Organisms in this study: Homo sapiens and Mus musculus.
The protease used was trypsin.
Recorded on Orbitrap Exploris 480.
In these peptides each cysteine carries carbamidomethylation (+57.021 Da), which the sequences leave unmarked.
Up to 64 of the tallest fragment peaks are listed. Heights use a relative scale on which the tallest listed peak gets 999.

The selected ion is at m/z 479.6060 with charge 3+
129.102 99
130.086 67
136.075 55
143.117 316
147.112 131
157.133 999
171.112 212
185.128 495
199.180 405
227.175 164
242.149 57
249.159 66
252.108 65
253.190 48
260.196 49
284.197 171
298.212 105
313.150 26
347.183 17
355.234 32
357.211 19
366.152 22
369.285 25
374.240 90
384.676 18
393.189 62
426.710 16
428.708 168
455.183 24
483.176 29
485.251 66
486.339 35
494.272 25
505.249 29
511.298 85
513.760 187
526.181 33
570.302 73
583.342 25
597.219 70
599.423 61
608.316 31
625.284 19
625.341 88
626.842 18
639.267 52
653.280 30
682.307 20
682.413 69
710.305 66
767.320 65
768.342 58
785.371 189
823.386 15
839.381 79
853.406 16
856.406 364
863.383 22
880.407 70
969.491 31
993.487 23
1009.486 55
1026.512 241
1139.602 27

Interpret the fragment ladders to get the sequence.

The precursor at m/z 479.6060 with charge 3+ has a neutral mass of 1435.796 Da.

y series read C-terminus first; origin at water plus a proton (19.018):
y1 147.112: +128.094 = K
y2 260.196: +113.084 = L/I
y3 374.240: +114.044 = N
y4 511.298: +137.058 = H
y5 625.341: +114.043 = N
y6 785.371: +160.030 = C(+57.02)
y7 856.406: +71.035 = A
y8 969.491: +113.085 = L/I
y9 1026.512: +57.021 = G
y10 1139.602: +113.090 = L/I
Step from the last y ion to MH+: 297.20 = an unresolved gap

Beginning at a proton (1.007), read the b ions from the N-terminus:
b2 185.128: +184.121 = a gap consistent with A + L/I
b3 298.212: +113.084 = L/I

Sequence with mass gaps: [gap 184.121]LLGLACNHNLK. Read L as L or I.

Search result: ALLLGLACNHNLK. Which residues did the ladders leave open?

184.121: AL, 184.121 by calculation
The peptide's calculated mass is 1435.797 Da.

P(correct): 99%
Ions assigned: 147.11: y1 +K | 260.20: y2 +L | 374.24: y3 +N | 511.30: y4 +H | 625.34: y5 +N | 785.37: y6 +C | 393.19: y6²⁺ | 856.41: y7 +A | 428.71: y7²⁺ | 969.49: y8 +L | 485.25: y8²⁺ | 1026.51: y9 +G | 513.76: y9²⁺ | 1139.60: y10 +L | 570.30: y10²⁺ | 626.84: y11²⁺ +L | 185.13: b2 +AL | 298.21: b3 +L | 129.10: y1-H2O | 130.09: y1-NH3 | 357.21: y3-NH3 | 494.27: y4-NH3 | 608.32: y5-NH3 | 768.34: y6-NH3 | 384.68: y6-NH3²⁺ | 839.38: y7-NH3 | 1009.49: y9-NH3 | 505.25: y9-NH3²⁺ | 157.13: a2 | 143.12: int. LG-CO | 171.11: int. LG | 199.18: int. LL-CO | 227.18: int. LL | 242.15: int. GLA | 252.11: int. NH | 284.20: int. LLG | 355.23: int. LGLA | 366.15: int. NHN | 483.18: int. ACNH | 526.18: int. CNHN